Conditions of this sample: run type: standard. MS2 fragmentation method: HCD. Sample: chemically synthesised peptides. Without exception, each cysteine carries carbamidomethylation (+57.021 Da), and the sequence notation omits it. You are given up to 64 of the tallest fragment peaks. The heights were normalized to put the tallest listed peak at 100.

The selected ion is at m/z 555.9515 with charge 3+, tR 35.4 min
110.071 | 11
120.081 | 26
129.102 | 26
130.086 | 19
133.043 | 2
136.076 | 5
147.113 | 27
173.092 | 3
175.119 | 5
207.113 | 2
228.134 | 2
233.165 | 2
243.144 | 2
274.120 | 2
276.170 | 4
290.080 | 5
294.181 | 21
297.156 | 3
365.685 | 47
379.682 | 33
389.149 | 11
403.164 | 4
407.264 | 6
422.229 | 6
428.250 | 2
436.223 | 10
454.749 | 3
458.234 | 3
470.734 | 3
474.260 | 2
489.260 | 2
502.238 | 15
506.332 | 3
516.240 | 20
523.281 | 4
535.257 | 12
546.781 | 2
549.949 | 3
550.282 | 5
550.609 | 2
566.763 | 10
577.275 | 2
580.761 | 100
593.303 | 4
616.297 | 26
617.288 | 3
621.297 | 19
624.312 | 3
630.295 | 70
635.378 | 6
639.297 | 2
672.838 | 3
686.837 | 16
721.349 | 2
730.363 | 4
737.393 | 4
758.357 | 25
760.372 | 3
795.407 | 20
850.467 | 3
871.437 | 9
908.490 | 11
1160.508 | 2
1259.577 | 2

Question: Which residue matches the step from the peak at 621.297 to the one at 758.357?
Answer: A difference of 137.060 is observed; it matches histidine (H), residue mass 137.059.

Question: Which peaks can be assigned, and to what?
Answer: 147.113 = y1+ +K; 294.181 = y2+ +F; 407.264 = y3+ +L; 506.332 = y4+ +V; 635.378 = y5+ +E; 795.407 = y6+ +C; 908.490 = y7+ +L; 454.749 = y7++; 523.281 = y8++ +H; 489.260 = y11+++ +RTY; 458.234 = b4+; 621.297 = b5+ +Y; 758.357 = b6+ +H; 379.682 = b6++; 871.437 = b7+ +L; 436.223 = b7++; 516.240 = b8++ +C; 1160.508 = b9+ +E; 580.761 = b9++; 1259.577 = b10+ +V; 630.295 = b10++; 686.837 = b11++ +L; 760.372 = b12++ +F; 129.102 = y1-H2O+; 130.086 = y1-NH3+; 276.170 = y2-H2O+; 173.092 = a2+; 593.303 = a5+; 730.363 = a6+; 549.949 = precursor-H2O+++; 550.282 = precursor-NH3+++; 274.120 = internal LC; 290.080 = internal CE; 389.149 = internal CEV; 403.164 = internal LCE; 110.071 = imm. H; 120.081 = imm. F; 133.043 = imm. C(cam); 136.076 = imm. Y

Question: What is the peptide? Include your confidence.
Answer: AERTYHLCEVLFK (prob. 99%)